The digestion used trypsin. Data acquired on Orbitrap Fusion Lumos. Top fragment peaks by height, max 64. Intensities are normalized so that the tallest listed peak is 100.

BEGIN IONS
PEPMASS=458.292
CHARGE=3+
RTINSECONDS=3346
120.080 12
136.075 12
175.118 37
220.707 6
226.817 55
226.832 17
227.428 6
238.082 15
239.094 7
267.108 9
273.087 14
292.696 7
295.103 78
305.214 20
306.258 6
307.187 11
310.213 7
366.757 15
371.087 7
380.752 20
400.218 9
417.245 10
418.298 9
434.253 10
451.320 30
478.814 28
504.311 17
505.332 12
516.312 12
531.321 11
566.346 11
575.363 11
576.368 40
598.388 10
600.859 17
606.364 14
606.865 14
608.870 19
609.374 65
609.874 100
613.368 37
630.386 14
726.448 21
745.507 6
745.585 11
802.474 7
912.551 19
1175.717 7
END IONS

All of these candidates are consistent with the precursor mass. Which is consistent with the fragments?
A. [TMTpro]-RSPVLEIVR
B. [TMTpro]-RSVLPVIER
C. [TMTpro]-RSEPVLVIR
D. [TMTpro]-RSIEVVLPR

Answer: B, [TMTpro]-RSVLPVIER. Matched b and y ions stand at 3 for A, 9 for B, 2 for C and 2 for D.

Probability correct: 0.99
Matched peaks:
y1: 175.118
whole tag: 305.214
y5^2: 307.187
int VLP: 310.213
b4^2: 380.752
y3-17: 400.218
y3: 417.245
b6^2: 478.814
y4: 516.312
b2-17: 531.321
y5: 613.368
b3-17: 630.386
y6: 726.448
y8: 912.551